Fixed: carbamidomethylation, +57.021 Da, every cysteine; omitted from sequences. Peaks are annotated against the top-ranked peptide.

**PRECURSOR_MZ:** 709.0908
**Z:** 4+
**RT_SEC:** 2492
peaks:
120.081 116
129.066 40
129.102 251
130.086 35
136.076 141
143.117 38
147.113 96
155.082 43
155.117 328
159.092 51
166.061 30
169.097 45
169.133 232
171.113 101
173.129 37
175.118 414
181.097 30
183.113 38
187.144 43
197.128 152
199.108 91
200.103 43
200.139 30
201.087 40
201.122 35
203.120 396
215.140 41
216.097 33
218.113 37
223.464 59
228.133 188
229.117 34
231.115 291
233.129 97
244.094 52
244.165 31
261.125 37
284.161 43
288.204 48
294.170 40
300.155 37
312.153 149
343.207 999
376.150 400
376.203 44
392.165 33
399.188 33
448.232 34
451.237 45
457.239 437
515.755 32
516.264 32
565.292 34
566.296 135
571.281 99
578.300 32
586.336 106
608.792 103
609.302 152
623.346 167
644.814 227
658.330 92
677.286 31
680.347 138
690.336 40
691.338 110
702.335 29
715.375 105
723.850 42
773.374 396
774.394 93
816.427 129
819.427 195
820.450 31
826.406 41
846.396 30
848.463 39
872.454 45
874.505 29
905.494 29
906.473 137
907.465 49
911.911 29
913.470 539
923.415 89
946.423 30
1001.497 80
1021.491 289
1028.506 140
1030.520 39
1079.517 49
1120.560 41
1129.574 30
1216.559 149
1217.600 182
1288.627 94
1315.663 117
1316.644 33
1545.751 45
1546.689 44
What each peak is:
136.076  immonium Y
155.082  internal GP
169.097  internal PA
171.113  internal PT-CO
175.118  y1
181.097  internal PT-H2O
199.108  internal PT
201.122  internal LD-CO
203.120  a2
229.117  internal LD
231.115  b2
233.129  internal PY-CO
261.125  internal PY
294.170  internal HR
300.155  internal LDA
343.207  y3
376.150  internal DPY
448.232  y8-H2O 2+
457.239  y8 2+
566.296  b10 2+
586.336  y5
623.346  b5
644.814  y11 2+
680.347  b12 2+
702.335  y12 2+
715.375  y6
773.374  b14 2+
816.427  y7
848.463  b7
905.494  b8
913.470  y8
1028.506  y9
1288.627  y11
1545.751  b14
Shortlist:
1) VMVHRPQGPELDADPYDPTEKDPAR (confident)
PTMs: none
Elemental formula: C122H189N35O41S
Precursor mass error: -5.6 ppm
Explained intensity: 54%
Backbone bonds with an ion: 15 of 24
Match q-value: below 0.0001
Order not fixed by the main ion series: V1-M2, V3-R5, P6-Q7, P9-E10, L11-D12, P15-Y16, K21-D22, P23-A24

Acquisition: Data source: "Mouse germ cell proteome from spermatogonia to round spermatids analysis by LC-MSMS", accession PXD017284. Sample: Mus musculus. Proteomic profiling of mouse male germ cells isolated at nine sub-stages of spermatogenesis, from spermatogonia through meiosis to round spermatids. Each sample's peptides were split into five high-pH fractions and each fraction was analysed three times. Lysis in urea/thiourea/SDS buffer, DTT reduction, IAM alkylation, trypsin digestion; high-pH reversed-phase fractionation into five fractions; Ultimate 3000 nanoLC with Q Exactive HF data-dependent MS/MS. Sample details: material: male germ cells; fraction: fraction 1. Digestion enzyme: trypsin. How were the spectra acquired? On Q Exactive HF, using HCD.